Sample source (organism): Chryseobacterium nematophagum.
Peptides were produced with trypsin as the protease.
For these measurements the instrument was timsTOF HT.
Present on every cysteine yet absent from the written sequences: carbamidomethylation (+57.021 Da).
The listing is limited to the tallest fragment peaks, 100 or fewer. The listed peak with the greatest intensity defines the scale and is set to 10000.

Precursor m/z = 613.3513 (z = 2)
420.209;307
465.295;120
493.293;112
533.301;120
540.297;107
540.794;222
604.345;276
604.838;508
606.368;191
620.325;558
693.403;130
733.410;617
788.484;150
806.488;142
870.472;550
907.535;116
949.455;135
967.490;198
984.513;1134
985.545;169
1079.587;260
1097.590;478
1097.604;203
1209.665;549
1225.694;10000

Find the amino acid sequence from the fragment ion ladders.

Neutral mass 1224.688 Da (precursor m/z 613.3513, 2+).

In the y series, reading runs from the C-terminus and begins at water plus a proton (19.018):
y ion 420.209: +401.191 = residues not identified by this step
y ion 620.325: +200.116 = tentatively L/I + S, or T + V, order unknown
y ion 733.410: +113.085 = L/I
y ion 870.472: +137.062 = H
y ion 984.513: +114.041 = N
y ion 1097.590: +113.077 = L/I
Final y -> MH+: 128.11 = K

b ions in order from the N-terminus, measured from a proton (1.007):
b ion 493.293: +492.286 = residues not identified by this step
b ion 606.368: +113.075 = L/I
b ion 693.403: +87.035 = S
b ion 806.488: +113.085 = L/I
b ion 907.535: +101.047 = T
b ion 1079.587: +172.052 = tentatively D + G, order unknown
Last b ion to MH+ minus water: 128.10 = K

Result: KLNHLSLT[172.052]K, incomplete where a mass is shown. L is written for L/I.

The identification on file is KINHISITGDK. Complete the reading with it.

GD weighs 172.048, for the gap of 172.052.
Calculated mass 1224.683 Da; observed 1224.688 Da.

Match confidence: 99%
Annotated peaks: y4 = 420.209, a4 = 465.295, b4 = 493.293, b10^2 = 540.297, y10-NH3^2 = 540.794, p-H2O^2 = 604.345, p-NH3^2 = 604.838, b5 = 606.368, y6 = 620.325, b6 = 693.403, y7 = 733.410, b7-H2O = 788.484, b7 = 806.488, y8 = 870.472, b8 = 907.535, y9-NH3 = 967.490, y9 = 984.513, b10 = 1079.587, y10 = 1097.590, p = 1225.694